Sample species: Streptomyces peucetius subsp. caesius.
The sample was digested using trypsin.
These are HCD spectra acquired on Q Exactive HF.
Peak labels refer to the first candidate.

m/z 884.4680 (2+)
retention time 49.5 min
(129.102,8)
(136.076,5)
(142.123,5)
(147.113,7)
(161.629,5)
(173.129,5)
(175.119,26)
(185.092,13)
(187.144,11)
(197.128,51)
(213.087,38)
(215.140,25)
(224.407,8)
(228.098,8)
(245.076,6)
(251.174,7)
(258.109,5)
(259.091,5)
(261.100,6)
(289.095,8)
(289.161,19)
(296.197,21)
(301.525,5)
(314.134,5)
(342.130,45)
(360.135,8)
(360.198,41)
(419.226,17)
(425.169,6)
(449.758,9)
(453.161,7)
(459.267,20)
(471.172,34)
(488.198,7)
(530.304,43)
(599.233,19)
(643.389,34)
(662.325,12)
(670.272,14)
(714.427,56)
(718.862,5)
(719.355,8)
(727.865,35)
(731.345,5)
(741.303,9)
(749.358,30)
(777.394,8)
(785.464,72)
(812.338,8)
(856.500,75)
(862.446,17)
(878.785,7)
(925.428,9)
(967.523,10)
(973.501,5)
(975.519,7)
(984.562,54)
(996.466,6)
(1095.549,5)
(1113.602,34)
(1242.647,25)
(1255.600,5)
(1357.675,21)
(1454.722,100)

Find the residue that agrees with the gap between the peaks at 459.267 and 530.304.
The spacing comes out at 71.037. That corresponds to alanine (A), residue mass 71.037.

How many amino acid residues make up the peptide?
Residues: 18.

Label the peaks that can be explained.
y1 = 175.12, y3 = 289.16, y4 = 360.20, y5 = 459.27, y6 = 530.30, y7 = 643.39, y8 = 714.43, y9 = 785.46, y10 = 856.50, y11 = 984.56, y12 = 1113.60, y13 = 1242.65, y14 = 1357.68, y15 = 1454.72, y15++ = 727.87, y16++ = 777.39, b2 = 215.14, y11-NH3 = 967.52, y15-H2O++ = 718.86, y15-NH3++ = 719.36, b2-H2O = 197.13, b3-H2O = 296.20, a2 = 187.14, int PD-CO = 185.09, int PD = 213.09, int DE = 245.08, int EQ = 258.11, int EE = 259.09, int PDE = 342.13, int PDEE = 471.17, int PDEEQ = 599.23, int PDEEQA = 670.27

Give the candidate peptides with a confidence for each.
1. LTVPDEEQAAALAVAGGR	confident, 99%